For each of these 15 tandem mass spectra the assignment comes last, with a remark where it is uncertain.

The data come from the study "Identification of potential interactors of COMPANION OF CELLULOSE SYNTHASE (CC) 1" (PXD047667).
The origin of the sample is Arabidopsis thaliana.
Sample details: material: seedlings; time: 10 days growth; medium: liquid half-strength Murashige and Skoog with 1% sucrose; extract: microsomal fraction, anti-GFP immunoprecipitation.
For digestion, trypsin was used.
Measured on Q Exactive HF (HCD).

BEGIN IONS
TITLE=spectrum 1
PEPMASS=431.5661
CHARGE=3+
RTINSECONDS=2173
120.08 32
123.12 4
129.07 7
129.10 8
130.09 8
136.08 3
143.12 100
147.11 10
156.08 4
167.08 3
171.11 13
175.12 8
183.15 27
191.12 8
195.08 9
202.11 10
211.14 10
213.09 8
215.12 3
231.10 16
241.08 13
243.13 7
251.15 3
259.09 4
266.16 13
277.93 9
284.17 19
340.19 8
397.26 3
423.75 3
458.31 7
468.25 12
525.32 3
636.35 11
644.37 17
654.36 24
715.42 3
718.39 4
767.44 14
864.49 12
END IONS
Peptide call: GLEEPLEQIHK (confidence 0.99)
Marked peaks:
ion	m/z
y1-H2O	129.10
y1-NH3	130.09
a2	143.12
y1	147.11
b2	171.11
int(PL-CO)	183.15
int(PL)	211.14
int(EE-CO)	231.10
int(EE-H2O)	241.08
int(LE)	243.13
int(IH)	251.15
int(EE)	259.09
y2-H2O	266.16
y2	284.17
int(EPL)	340.19
y3	397.26
y7-H2O 2+	423.75
int(PLEQ)	468.25
y4	525.32
y5-H2O	636.35
y5	654.36
int(PLEQIH)	718.39
y6	767.44
y7	864.49

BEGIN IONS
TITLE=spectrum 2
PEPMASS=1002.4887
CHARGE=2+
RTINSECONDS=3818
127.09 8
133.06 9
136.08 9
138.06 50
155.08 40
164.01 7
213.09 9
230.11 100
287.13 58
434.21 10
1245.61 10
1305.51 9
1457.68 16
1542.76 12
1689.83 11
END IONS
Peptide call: EGLTTQEGEDRIQIFGPN (confidence 0.90)
Marked peaks:
ion	m/z
int(GP-CO)	127.09
y1	133.06
int(GP)	155.08
y2-NH3	213.09
y2	230.11
y3	287.13
y4	434.21
y11	1245.61
b13	1457.68

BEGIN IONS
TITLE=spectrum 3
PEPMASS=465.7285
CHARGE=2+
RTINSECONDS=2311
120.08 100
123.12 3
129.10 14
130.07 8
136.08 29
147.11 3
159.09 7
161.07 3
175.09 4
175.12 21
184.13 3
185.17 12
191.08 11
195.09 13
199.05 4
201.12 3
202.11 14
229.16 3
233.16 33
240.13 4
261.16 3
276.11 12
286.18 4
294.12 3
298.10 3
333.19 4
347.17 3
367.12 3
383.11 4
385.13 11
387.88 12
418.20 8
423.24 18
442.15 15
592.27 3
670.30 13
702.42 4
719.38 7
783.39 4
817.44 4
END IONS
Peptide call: FLSC[Carbamidomethyl]HGPL (confidence 0.75)
Marked peaks:
ion	m/z
F immonium	120.08
int(HG)	195.09
int(LS)	201.12
y2	229.16
a2	233.16
b2	261.16
y3	286.18
int(C[Carbamidomethyl]H)	298.10
int(SC[Carbamidomethyl]H-H2O)	367.12
int(SC[Carbamidomethyl]H)	385.13
y4	423.24
y6	670.30
y7	783.39

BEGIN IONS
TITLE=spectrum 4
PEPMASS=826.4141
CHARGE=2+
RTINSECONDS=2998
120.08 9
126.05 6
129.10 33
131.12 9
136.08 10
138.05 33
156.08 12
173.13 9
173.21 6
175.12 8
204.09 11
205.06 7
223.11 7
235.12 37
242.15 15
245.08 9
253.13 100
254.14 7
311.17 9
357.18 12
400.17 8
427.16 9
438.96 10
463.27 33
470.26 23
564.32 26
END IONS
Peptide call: IQDEASETTITPLPH (confidence 0.90)
Marked peaks:
ion	m/z
y1	156.08
y2-H2O	235.12
b2	242.15
int(DE)	245.08
y2	253.13
b3	357.18
y4	463.27
y5	564.32

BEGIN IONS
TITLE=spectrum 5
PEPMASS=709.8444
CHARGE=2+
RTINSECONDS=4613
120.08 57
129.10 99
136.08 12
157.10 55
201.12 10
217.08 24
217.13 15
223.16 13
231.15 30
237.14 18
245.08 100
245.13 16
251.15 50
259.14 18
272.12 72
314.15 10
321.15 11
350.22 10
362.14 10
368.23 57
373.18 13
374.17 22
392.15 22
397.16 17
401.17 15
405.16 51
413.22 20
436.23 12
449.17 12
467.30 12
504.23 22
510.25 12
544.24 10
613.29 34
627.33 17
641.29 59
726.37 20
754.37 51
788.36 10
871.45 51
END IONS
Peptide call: GVDEFPFC[Carbamidomethyl]VHLV (confidence 0.99)
Marked peaks:
ion	m/z
F immonium	120.08
a2	129.10
b2	157.10
b3	272.12
y3-H2O	350.22
y3	368.23
int(EFP)	374.17
int(DEF)	392.15
b4	401.17
int(PFC[Carbamidomethyl])	405.16
y7 2+	436.23
y4	467.30
int(PFC[Carbamidomethyl]V)	504.23
int(FC[Carbamidomethyl]VH)	544.24
y5	627.33
int(PFC[Carbamidomethyl]VH)	641.29
int(PFC[Carbamidomethyl]VHL)	754.37
y7	871.45

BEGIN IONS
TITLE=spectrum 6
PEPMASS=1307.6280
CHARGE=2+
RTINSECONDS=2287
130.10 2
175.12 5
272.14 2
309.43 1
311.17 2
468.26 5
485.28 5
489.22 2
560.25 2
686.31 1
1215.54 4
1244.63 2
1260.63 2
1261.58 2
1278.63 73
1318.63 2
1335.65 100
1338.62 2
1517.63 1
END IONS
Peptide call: not identified

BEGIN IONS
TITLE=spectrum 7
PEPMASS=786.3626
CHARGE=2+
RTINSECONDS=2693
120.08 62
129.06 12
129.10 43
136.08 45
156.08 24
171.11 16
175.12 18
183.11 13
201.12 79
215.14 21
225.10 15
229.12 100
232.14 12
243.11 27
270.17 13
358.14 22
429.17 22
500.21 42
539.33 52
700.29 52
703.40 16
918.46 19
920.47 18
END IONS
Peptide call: VELGDGTTVAEAADSH (confidence 0.90)
Marked peaks:
ion	m/z
y1	156.08
int(LG)	171.11
a2	201.12
y2-H2O	225.10
b2	229.12
y2	243.11
y3	358.14
y4	429.17
y5	500.21
y7	700.29

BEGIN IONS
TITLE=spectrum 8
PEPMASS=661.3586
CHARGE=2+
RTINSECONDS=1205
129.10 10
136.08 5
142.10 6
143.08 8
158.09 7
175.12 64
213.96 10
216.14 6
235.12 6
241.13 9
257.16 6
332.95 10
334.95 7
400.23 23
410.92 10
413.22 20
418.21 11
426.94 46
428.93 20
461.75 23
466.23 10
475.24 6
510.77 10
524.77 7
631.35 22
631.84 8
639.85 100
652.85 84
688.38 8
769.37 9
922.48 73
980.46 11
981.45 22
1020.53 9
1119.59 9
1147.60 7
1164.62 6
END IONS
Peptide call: [Carbamyl]-VTRPHGNSGVVR (confidence 0.85)
Marked peaks:
ion	m/z
b1	143.08
y1-NH3	158.09
y1	175.12
a2	216.14
int(PH)	235.12
y2-NH3	257.16
b3	400.23
y8 2+	413.22
y9 2+	461.75
b9-H2O 2+	466.23
b9 2+	475.24
b10 2+	524.77
y6	631.35
p-NH3 2+	652.85
y7	688.38
y9	922.48
b11	1147.60

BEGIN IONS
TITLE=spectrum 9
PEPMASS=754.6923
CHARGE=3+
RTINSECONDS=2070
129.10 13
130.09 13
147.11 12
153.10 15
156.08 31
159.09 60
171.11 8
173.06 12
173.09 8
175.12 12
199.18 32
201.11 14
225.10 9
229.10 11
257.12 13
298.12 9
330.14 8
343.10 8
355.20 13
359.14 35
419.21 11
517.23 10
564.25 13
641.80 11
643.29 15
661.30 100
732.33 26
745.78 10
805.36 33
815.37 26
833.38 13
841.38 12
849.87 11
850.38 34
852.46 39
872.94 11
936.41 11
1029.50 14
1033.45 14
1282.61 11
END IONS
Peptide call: TATSFHSTPVLSPMGSPPHSHS (confidence 0.90)
Marked peaks:
ion	m/z
b2	173.09
y2-H2O	225.10
y3	330.14
int(SPPH)	419.21
y10 2+	517.23
y5	564.25
y6-H2O	643.29
y6	661.30
b7	732.33
y8	805.36
b8-H2O	815.37
b8	833.38
y9	936.41
b10	1029.50
y10	1033.45

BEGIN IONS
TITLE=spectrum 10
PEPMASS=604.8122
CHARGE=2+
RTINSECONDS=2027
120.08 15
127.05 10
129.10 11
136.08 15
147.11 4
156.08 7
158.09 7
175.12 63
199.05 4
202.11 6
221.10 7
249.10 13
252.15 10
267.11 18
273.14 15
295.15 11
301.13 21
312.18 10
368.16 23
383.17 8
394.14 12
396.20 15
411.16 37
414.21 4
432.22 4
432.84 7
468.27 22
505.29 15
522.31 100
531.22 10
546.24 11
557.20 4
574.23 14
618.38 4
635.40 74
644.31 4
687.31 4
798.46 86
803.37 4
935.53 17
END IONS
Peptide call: [Carbamyl]-TEHYLPIHR (confidence 0.90)
Marked peaks:
ion	m/z
Y immonium	136.08
y1-NH3	158.09
y1	175.12
int(EH-H2O)	249.10
int(EH)	267.11
int(HY-CO)	273.14
y2-NH3	295.15
int(HY)	301.13
y2	312.18
a3	383.17
b3	411.16
y7 2+	468.27
y4-NH3	505.29
y4	522.31
a4	546.24
b4	574.23
y5-NH3	618.38
y5	635.40
b5	687.31
y6	798.46
y7	935.53

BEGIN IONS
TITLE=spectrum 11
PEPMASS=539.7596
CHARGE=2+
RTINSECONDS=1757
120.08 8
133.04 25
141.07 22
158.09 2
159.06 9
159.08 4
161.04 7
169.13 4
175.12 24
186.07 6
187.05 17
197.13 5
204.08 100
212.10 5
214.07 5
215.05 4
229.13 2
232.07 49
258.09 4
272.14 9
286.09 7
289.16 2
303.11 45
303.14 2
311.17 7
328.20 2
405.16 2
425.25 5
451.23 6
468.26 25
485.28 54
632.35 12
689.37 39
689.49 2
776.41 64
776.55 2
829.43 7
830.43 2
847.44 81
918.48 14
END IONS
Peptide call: C[Carbamidomethyl]AATLNAARM (confidence 0.65)
Marked peaks:
ion	m/z
a1	133.04
a2	204.08
b2-H2O	214.07
b2	232.07
b3	303.11
y9-NH3 2+	451.23
y7	776.41
y8-H2O	829.43
y8-NH3	830.43
y8	847.44
y9	918.48

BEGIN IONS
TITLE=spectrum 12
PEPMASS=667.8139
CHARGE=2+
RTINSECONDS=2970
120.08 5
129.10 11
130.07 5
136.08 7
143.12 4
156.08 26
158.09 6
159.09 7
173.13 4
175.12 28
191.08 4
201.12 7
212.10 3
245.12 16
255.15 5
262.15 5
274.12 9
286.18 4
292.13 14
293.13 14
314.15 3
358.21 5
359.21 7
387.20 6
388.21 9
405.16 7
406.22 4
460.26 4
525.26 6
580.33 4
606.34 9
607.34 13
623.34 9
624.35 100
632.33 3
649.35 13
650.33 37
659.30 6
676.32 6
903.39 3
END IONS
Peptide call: KGVDEFPFC[Carbamidomethyl]VH (confidence 0.85)
Marked peaks:
ion	m/z
F immonium	120.08
y1	156.08
y2	255.15
y5	659.30

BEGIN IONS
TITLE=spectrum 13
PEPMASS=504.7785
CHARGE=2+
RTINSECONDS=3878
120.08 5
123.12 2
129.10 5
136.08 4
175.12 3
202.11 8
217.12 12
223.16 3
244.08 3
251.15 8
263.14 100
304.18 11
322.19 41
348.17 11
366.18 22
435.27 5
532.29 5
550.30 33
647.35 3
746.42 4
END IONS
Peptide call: AIHLDPVPF (confidence 0.99)
Marked peaks:
ion	m/z
F immonium	120.08
int(IH-CO)	223.16
int(IH)	251.15
y2	263.14
b3-H2O	304.18
b3	322.19
int(HLD)	366.18
b4	435.27
b5-H2O	532.29
b5	550.30
b6	647.35
b7	746.42

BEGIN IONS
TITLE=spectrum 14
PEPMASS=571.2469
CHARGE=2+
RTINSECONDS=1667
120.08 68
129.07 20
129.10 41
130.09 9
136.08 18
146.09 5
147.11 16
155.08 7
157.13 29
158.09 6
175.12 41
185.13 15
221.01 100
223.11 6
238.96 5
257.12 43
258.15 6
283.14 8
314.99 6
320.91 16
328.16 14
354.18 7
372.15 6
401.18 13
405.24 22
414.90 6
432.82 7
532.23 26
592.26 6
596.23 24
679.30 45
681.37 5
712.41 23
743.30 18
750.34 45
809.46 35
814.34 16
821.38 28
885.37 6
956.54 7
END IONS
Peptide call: AGQAAFGNM[Oxidation]CR (confidence 0.99)
Marked peaks:
ion	m/z
F immonium	120.08
b2	129.07
y1-NH3	158.09
y1	175.12
b3	257.12
b4	328.16
y6 2+	372.15
y5	596.23
y6-CH4SO	679.30
y6	743.30
y7-CH4SO	750.34
y7	814.34
y8-CH4SO	821.38
y8	885.37

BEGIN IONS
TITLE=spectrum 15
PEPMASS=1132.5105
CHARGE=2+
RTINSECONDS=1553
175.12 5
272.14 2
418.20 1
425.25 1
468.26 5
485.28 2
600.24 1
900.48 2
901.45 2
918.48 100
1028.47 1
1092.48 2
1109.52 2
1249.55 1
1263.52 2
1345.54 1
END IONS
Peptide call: unassigned